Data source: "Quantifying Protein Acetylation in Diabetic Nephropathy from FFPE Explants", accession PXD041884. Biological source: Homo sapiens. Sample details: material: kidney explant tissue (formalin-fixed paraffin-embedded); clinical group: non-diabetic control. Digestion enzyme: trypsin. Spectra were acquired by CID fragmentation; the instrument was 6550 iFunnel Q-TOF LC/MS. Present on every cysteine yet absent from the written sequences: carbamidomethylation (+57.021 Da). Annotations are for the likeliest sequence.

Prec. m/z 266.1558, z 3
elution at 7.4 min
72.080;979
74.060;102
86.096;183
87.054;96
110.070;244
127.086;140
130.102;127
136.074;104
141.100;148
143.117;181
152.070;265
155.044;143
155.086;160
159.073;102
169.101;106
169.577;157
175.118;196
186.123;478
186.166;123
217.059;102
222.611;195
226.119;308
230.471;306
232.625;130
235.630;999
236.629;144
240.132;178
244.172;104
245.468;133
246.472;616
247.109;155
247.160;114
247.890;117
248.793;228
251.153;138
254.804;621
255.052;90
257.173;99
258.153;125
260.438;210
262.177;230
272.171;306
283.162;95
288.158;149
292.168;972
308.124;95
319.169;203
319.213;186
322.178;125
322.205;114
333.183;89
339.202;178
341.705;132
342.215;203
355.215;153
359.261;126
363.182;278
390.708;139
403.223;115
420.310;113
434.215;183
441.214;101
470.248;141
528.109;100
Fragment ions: 175.12 is y1 +R, 333.18 is y3 +SA, 470.25 is y4 +H, 235.63 is y4^2, 292.17 is y5^2 +L, 341.71 is y6^2 +V, 283.16 is y5-H2O^2, 87.05 is a1, 186.12 is a2, 72.08 is Imm-V, 86.10 is Imm-L/I, 110.07 is Imm-H
Match: NVLHSAR
Match confidence: fairly confident
Modified residues: none
Chemical formula: C33H57N13O10
Calculated monoisotopic mass: 795.4351 Da
Protein match: Fumarate hydratase, mitochondrial (FH, P07954)
Organism: Homo sapiens
Residues the ladder does not order: S5-A6